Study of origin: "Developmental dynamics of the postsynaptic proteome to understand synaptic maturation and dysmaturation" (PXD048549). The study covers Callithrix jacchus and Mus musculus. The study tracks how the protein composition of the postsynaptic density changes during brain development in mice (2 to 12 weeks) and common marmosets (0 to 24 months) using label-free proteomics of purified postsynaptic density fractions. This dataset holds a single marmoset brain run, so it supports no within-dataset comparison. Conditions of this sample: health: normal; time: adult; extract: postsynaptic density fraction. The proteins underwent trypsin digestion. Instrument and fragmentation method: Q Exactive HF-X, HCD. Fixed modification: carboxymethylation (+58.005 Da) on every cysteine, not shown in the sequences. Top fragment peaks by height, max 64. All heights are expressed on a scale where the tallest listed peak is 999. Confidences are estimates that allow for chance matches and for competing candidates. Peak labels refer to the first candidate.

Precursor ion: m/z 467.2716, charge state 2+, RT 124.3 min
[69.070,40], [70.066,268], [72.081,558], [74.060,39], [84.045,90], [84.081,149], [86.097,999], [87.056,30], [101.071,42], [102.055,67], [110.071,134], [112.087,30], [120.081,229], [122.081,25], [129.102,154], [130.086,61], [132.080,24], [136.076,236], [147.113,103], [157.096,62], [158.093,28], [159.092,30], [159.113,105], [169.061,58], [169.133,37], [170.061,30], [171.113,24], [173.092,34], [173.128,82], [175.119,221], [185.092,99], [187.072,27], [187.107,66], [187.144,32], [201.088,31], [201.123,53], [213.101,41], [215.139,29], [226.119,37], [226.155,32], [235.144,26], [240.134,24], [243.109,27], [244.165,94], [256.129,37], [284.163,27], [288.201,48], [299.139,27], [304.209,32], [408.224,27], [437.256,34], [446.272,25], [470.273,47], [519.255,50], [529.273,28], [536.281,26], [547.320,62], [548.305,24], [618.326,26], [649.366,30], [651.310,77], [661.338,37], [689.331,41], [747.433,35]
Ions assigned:
y1	175.119
y2	288.201
y4	446.272
y5	547.320
y7	747.433
b2	187.107
y1-NH3	158.093
b3-H2O	256.129
a2	159.113
int. TA	173.092
int. SI-CO	173.128
int. IT-CO	187.144
int. SI	201.123
int. IT	215.139
imm. V	72.081
imm. T	74.060
imm. L/I	86.097
imm. R-NH3	112.087
Matches: {"VSSITASLR": "tentative"}